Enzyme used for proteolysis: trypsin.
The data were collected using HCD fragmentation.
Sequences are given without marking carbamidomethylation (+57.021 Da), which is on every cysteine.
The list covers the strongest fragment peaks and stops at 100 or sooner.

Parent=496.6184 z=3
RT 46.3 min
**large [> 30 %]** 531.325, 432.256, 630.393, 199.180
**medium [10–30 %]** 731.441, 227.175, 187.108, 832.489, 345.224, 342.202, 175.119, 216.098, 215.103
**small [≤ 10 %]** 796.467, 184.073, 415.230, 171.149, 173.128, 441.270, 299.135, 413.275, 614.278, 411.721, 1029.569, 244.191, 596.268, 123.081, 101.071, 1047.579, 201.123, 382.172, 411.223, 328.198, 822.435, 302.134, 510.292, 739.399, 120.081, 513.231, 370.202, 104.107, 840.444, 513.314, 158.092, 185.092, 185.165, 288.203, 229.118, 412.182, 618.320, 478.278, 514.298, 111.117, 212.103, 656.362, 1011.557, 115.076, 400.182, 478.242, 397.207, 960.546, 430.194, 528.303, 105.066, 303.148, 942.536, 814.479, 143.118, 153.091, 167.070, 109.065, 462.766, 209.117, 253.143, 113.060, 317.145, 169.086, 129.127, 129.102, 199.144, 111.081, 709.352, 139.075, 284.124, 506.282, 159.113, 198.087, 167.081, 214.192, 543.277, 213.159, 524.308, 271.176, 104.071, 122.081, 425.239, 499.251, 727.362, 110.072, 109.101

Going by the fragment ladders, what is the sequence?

Neutral precursor mass: 1486.833 Da, from m/z 496.6184 at charge 3+.

The y series goes from the C-terminus, and its starting value is water plus a proton (19.018):
y1 175.119: +156.101 = R
y2 288.203: +113.084 = L/I
y3 345.224: +57.021 = G
y4 432.256: +87.032 = S
y5 531.325: +99.069 = V
y6 630.393: +99.068 = V
y7 731.441: +101.048 = T
y8 832.489: +101.048 = T
y9 960.546: +128.057 = Q
y10 1047.579: +87.033 = S
Whole peptide (MH+) minus the last y ion: 440.26 = a stretch that the mass alone does not identify

b ladder, read from the N-terminal end, beginning with a proton (1.007):
b2 227.175: +226.168 = a gap consistent with L/I + L/I
b3 342.202: +115.027 = D
b4 441.270: +99.068 = V
b5 528.303: +87.033 = S
b6 656.362: +128.059 = Q

These singly charged ions give only part of the sequence: [gap 226.168]DVSQTTVVSGLR. I and L are not distinguished.

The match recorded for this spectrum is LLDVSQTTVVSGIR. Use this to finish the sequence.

226.168 Da is LL, whose residues add up to 226.168.
Total: 1486.836 Da calculated, 1486.833 Da from the precursor.

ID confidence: firm, 99%
Fragment matches: 175.119 (y1), 288.203 (y2), 345.224 (y3), 432.256 (y4), 531.325 (y5), 630.393 (y6), 731.441 (y7), 832.489 (y8), 960.546 (y9), 1047.579 (y10), 227.175 (b2), 342.202 (b3), 441.270 (b4), 528.303 (b5), 656.362 (b6), 158.092 (y1-NH3), 271.176 (y2-NH3), 328.198 (y3-NH3), 415.230 (y4-NH3), 513.314 (y5-H2O), 514.298 (y5-NH3), 814.479 (y8-H2O), 942.536 (y9-H2O), 1029.569 (y10-H2O), 510.292 (b5-H2O), 739.399 (b7-H2O), 840.444 (b8-H2O), 199.180 (a2), 413.275 (a4), 159.113 (internal VS-CO), 171.149 (internal VV-CO), 173.128 (internal TV-CO), 187.108 (internal VS), 198.087 (internal SQ-H2O), 199.144 (internal VV), 201.123 (internal TV), 215.103 (internal DV), 216.098 (internal SQ), 229.118 (internal LD), 284.124 (internal DVS-H2O), 299.135 (internal SQT-H2O), 302.134 (internal DVS), 317.145 (internal SQT), 430.194 (internal DVSQ), 101.071 (imm Q)